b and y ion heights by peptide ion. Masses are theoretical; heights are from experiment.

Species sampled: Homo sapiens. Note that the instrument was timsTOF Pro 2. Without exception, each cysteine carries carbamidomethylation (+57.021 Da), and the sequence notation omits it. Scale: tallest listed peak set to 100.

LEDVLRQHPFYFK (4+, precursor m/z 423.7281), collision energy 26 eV
604.313 (int. 100.0) y4;
701.366 (int. 46.6) y5;
561.796 (int. 41.2) y8^2+;
294.181 (int. 40.3) y2;
570.313 (int. 39.8) b5;
725.385 (int. 35.7) y11^2+;
457.245 (int. 34.4) y3;
351.186 (int. 29.0) y5^2+;
457.229 (int. 23.5) b4

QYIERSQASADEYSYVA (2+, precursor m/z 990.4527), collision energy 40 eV
917.389 (int. 100.0) y8;
976.485 (int. 77.1) b8;
439.219 (int. 68.9) y4;
1249.581 (int. 52.7) b11;
405.213 (int. 50.7) b3;
1004.421 (int. 42.6) y9;
1075.458 (int. 38.5) y10;
1063.517 (int. 35.8) b9;
731.325 (int. 35.1) y6

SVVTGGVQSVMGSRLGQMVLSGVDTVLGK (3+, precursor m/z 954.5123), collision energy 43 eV
788.451 (int. 100.0) y8;
1288.680 (int. 78.7) y26^2+;
1131.601 (int. 65.6) y22^2+;
1024.056 (int. 51.8) y20^2+;
1209.646 (int. 49.1) y24^2+;
1067.572 (int. 48.6) y21^2+;
988.567 (int. 45.2) y10;
286.176 (int. 43.4) b3;
875.483 (int. 41.6) y9;
974.521 (int. 38.9) y19^2+;
517.334 (int. 37.8) y5;
609.842 (int. 36.2) y12^2+;
1338.215 (int. 36.2) y27^2+;
444.245 (int. 33.5) b5;
758.401 (int. 29.6) b16^2+;
600.335 (int. 29.4) b7;
909.001 (int. 29.4) y18^2+;
887.951 (int. 29.2) b18^2+;
1173.101 (int. 27.1) b24^2+;
1238.156 (int. 26.9) y25^2+;
729.890 (int. 26.2) b15^2+;
822.430 (int. 25.1) b17^2+;
501.267 (int. 23.3) b6;
731.430 (int. 23.3) y7;
1329.701 (int. 23.1) b27^2+;
387.224 (int. 22.6) b4;
1181.135 (int. 21.3) y23^2+;
836.974 (int. 20.6) y16^2+;
815.426 (int. 20.4) b9;
673.871 (int. 19.9) y13^2+;
1218.676 (int. 19.7) y12;
1189.588 (int. 19.5) b13;
317.218 (int. 18.6) y3;
728.394 (int. 17.4) b8;
1223.625 (int. 17.2) b25^2+;
1087.636 (int. 16.7) y11;
1045.535 (int. 16.1) b11;
673.348 (int. 15.4) b14^2+;
758.924 (int. 15.2) y15^2+;
937.485 (int. 15.2) b19^2+;
204.134 (int. 14.0) y2;
1458.773 (int. 13.8) b15;
1102.556 (int. 13.4) b12;
632.361 (int. 12.9) y6;
914.494 (int. 11.1) b10;
880.490 (int. 10.0) y17^2+;
994.027 (int. 10.0) b20^2+;
1345.689 (int. 9.5) b14;
1403.756 (int. 8.1) y14;
1273.159 (int. 5.9) b26^2+;
702.382 (int. 5.0) y14^2+;
416.287 (int. 2.7) y4

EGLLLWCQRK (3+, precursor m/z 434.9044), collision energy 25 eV
502.279 (int. 100.0) y7^2+;
445.737 (int. 71.1) y6^2+;
591.303 (int. 50.3) y4;
558.821 (int. 41.4) y8^2+;
1003.551 (int. 33.6) y7;
587.332 (int. 32.7) y9^2+;
389.195 (int. 31.5) y5^2+;
890.466 (int. 28.6) y6;
777.382 (int. 28.0) y5;
431.272 (int. 12.5) y3

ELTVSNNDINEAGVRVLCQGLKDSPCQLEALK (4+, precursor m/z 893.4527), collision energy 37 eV
1045.535 (int. 100.0) y9;
1229.564 (int. 90.5) b11;
331.234 (int. 88.3) y3;
460.277 (int. 88.3) y4;
530.282 (int. 83.2) b5;
344.182 (int. 75.2) b3;
243.134 (int. 54.0) b2;
1349.704 (int. 48.2) y24^2+